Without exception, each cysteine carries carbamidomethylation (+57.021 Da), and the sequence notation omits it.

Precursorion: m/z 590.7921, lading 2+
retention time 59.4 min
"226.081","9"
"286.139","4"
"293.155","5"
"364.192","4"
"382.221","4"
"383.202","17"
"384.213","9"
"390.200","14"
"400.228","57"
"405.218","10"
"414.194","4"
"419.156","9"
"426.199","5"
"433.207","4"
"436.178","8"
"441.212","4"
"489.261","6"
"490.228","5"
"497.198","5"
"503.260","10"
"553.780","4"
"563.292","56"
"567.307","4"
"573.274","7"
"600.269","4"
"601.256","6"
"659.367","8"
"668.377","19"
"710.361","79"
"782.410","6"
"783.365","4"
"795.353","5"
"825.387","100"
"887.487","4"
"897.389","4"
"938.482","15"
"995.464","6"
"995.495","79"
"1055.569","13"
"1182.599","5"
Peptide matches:
1) GQGIDFYPAGR | 99%
Modified residues: none; Mass error: +2.0 ppm; Intensity explained: 67%; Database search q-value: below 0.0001; Protein: Homoaconitase, mitochondrial (lys2, Q9UT74); Residues: 149-159
Explained peaks:
b3-NH3: 226.08
int(GID): 286.14
y4-H2O: 382.22
y4-NH3: 383.20
y4: 400.23
int(GIDF): 433.21
y5: 563.29
b6-NH3: 601.26
y6: 710.36
y7: 825.39
y9: 995.50

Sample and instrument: Species of origin: Schizosaccharomyces pombe 927. Experimental condition: material: mitochondria; extract: anti-cMyc immunoprecipitate. Proteins were digested with trypsin. Instrument: timsTOF Pro.